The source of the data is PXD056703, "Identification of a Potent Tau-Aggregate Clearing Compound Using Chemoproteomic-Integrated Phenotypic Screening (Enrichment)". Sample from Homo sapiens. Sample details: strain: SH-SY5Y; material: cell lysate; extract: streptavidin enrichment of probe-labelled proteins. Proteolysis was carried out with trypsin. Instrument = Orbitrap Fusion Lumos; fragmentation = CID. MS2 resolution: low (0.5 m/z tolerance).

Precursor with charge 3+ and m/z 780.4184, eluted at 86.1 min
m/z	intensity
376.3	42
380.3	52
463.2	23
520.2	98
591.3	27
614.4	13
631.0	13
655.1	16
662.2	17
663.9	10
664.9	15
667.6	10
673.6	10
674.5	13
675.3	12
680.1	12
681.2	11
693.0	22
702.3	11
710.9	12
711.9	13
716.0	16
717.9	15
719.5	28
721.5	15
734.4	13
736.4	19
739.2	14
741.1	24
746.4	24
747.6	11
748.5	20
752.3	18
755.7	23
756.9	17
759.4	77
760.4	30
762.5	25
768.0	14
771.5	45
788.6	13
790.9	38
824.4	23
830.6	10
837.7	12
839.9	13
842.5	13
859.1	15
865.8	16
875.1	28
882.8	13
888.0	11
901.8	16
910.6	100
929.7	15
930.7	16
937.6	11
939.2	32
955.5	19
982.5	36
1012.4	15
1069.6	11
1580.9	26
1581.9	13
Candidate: ISASGPESLLGGPGGASAAPAAGSK(+229.16)
Reliability: 99%
Mods: a TMT 6/10/11-plex tag on K25; Calculated mass: 2338.2331 Da; Share of listed intensity explained: 58%; Bond coverage: 11 of 24; Protein's organism: Homo sapiens; Order taken from the database: I1-L9, P13-A18
Interpreted peaks: 376.3 -> y1+ +K(+229.16), 463.2 -> y2+ +S, 520.2 -> y3+ +G, 591.3 -> y4+ +A, 662.2 -> y5+ +A, 759.4 -> y6+ +P, 380.3 -> y6++, 830.6 -> y7+ +A, 693.0 -> y15++, 842.5 -> b9+, 955.5 -> b10+ +L, 1012.4 -> b11+ +G, 1069.6 -> b12+ +G, 755.7 -> b18++, 1580.9 -> b19+ +A, 790.9 -> b19++, 875.1 -> b21++ +PA, 910.6 -> b22++ +A, 939.2 -> b23++ +G, 982.5 -> b24++ +S, 824.4 -> b9-H2O+, 937.6 -> b10-H2O+, 710.9 -> b17-H2O++, 746.4 -> b18-H2O++, 760.4 -> y6+ M+1, 1581.9 -> b19+ M+1